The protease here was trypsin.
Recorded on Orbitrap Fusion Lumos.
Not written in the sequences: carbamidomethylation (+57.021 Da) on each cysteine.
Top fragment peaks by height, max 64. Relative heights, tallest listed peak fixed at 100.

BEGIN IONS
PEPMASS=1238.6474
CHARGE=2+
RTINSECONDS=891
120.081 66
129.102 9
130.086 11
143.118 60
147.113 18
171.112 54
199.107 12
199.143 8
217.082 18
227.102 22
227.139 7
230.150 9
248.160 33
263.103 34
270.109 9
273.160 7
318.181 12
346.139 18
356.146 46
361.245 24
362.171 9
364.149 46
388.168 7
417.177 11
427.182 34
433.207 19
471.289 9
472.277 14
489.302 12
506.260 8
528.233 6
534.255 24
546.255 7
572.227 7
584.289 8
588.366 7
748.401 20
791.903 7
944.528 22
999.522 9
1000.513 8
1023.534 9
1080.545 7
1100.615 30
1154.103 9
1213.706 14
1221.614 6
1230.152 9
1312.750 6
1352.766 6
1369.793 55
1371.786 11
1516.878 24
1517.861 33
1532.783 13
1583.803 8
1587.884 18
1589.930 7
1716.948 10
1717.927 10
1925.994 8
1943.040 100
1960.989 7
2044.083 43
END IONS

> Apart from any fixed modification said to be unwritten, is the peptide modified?
None to report.

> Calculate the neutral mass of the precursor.
First m/z − 1.00728, then × 2: 2475.280 Da.

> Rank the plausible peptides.
AVFDTPEEAFGVLRPVCVQLTK (0.99)

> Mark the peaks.
1943.040: y17
120.081: imm F
143.118: a2
1369.793: y12
171.112: b2
364.149: internal-FDT
356.146: internal-PEE
2044.083: y18
263.103: internal-FD
427.182: internal-PEEA
248.160: y2
1100.615: y9
361.245: y3
1516.878: y13
534.255: b5
944.528: y8
227.102: internal-PE
748.401: y6
433.207: b4
217.082: internal-DT
147.113: y1
346.139: internal-FDT-H2O
1213.706: y10
472.277: y4-NH3
1532.783: b14
489.302: y4
318.181: b3
199.107: internal-TP
130.086: y1-NH3
1716.948: y15
129.102: y1-H2O
230.150: y2-H2O
362.171: internal-VFD
471.289: y4-H2O
584.289: internal-PVCVQ
506.260: a5
1925.994: y17-NH3
588.366: y5
1352.766: y12-NH3

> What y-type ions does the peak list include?
y1, y2, y3, y4, y5, y6, y8, y9, y10, y12, y13, y15, y17 and y18.

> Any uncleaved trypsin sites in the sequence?
Missed cleavages: none.

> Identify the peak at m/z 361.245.
The ion observed at m/z 361.245 is y3. It represents the last 3 residues (LTK), charge 1+.